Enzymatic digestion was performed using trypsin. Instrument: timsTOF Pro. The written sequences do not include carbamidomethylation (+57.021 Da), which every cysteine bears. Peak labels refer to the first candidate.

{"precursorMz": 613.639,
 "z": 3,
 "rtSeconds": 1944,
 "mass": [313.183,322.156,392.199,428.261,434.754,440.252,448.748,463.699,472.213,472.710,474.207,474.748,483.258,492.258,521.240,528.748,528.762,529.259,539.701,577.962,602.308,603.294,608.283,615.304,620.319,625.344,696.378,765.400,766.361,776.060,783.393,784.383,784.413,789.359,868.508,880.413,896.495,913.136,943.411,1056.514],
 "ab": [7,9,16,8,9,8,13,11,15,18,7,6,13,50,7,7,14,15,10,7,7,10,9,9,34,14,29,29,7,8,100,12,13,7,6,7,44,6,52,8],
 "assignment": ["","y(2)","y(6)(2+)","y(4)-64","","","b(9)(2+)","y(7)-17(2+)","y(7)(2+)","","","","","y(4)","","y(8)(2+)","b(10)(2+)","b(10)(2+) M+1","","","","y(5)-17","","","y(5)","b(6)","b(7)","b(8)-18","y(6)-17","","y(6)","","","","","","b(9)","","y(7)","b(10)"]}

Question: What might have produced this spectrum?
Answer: NTRGPVASICYQGLM(+15.99)R (confidence 0.99)

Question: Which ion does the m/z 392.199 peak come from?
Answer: That peak, m/z 392.199, is y(6)(2+): the last 6 residues (YQGLMR), charge 2+.

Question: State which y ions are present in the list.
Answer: y2, y4, y5, y6, y7 and y8.

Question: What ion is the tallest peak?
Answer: Ion y(6) is the peak at m/z 783.393: the last 6 residues (YQGLMR), charge 1+.